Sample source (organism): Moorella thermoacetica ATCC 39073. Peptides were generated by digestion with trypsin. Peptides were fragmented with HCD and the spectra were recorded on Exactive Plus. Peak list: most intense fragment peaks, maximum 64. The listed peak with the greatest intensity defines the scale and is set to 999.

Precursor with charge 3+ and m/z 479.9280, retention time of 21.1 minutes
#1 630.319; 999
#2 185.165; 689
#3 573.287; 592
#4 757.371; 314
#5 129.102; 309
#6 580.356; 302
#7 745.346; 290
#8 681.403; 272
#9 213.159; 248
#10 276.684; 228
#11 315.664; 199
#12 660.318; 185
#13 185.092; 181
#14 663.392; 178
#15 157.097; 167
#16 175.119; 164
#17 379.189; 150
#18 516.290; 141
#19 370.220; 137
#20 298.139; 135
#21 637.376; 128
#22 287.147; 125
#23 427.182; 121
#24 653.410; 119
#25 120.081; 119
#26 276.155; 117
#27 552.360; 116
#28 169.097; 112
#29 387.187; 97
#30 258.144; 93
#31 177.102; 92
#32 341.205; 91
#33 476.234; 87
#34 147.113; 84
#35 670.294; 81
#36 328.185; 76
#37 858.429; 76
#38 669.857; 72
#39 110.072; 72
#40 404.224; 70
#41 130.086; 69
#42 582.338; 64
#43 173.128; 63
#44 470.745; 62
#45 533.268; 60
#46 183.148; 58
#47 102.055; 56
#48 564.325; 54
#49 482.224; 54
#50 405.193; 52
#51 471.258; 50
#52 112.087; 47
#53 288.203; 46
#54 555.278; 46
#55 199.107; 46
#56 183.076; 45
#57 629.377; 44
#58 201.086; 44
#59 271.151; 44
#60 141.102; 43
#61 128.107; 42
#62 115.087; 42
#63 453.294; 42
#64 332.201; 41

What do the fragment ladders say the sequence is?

For precursor m/z 479.9280 and charge 3+: neutral mass 1436.762 Da.

The y-ion series, read from the C-terminus, with a start of 19.018 (water plus a proton):
y1 147.113: +128.095 = K
y2 276.155: +129.042 = E
y3 405.193: +129.038 = E
y4 476.234: +71.041 = A
y5 573.287: +97.053 = P
y6 660.318: +87.031 = S
y7 757.371: +97.053 = P
Subtract the last y ion from the whole peptide (MH+): 680.40 = an open gap

b series, read from the N-terminus, starting from a proton (1.007):
b(n) 370.220: +369.213 = an open gap
b(n) 580.356: +210.136 = tentatively L/I + P, order unknown
b(n) 681.403: +101.047 = T

Putting the steps together: <gap 369.213><gap 210.136>TPSPAEEK. This is not a full sequence.

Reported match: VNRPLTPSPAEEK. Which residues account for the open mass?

- VNR: calculated 369.212, observed 369.213
- PL: calculated 210.137, observed 210.136
Peptide mass: 1436.762 Da (calculated).

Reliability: near certain
Peak assignments:
y5+	573.287
y7+	757.371
y1-H2O+	129.102
b5+	580.356
b6+	681.403
y6+	660.318
b6-H2O+	663.392
y7++	379.189
b3+	370.220
PAE internal	298.139
y5++	287.147
PAEE internal	427.182
a6+	653.410
y2+	276.155
a5+	552.360
y3-H2O+	387.187
y2-H2O+	258.144
b3-NH3++	177.102
b6++	341.205
y4+	476.234
y1+	147.113
y12++	669.857
y1-NH3+	130.086
Imm-E	102.055
PSPAE internal	482.224
y3+	405.193
Imm-R-NH3	112.087
y5-H2O+	555.278
b6-H2O++	332.201
Another precursor seems to contribute: VLDPEQTR (2+), giving y1+ 175.119, b2+ 213.159, b3+ 328.185, y3+ 404.224, y4+ 533.268, y5+ 630.319, y6+ 745.346, y7+ 858.429